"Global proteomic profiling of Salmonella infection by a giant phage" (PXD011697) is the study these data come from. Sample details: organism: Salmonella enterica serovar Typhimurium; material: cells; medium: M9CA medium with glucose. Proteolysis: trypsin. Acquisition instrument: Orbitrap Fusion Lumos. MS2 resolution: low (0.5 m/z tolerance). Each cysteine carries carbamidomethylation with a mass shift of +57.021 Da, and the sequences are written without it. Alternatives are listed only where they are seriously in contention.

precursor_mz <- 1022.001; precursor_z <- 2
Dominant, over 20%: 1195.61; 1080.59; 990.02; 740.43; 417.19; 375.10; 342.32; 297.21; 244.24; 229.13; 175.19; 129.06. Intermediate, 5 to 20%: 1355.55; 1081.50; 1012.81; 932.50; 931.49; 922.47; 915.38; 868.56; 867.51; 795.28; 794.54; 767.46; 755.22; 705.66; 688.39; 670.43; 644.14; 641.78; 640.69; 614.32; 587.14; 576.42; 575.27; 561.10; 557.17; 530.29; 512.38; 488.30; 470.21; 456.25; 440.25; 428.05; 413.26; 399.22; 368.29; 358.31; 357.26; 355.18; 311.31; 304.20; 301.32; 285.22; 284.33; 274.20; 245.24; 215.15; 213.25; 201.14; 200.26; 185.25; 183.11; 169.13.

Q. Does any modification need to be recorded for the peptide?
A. Nope.

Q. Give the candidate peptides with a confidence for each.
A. VTTGDTLCDPENPIILER
Conf.: 99%

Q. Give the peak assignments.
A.
- y_1 +R, 175.19
- y_2 +E, 304.20
- y_3 +L, 417.19
- y_4 +I, 530.29
- y_6 +PI, 740.43
- y_9 +PEN, 1080.59
- y_10 +D, 1195.61
- y_11 +C, 1355.55
- b_2 +VT, 201.14
- b_6, 575.27
- b_7 +L, 688.39
- y_3-H2O, 399.22
- b_2-H2O, 183.11
- b_5-H2O, 456.25
- b_6-H2O, 557.17
- a_3, 274.20
- y_9 13C, 1081.50

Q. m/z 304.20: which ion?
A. m/z 304.20: y_2, the last 2 residues (ER), charge 1+.

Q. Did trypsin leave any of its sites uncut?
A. Missed cleavages: none.

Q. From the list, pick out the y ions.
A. y1, y2, y3, y4, y6, y9, y10 and y11.

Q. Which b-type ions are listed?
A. b2, b6 and b7.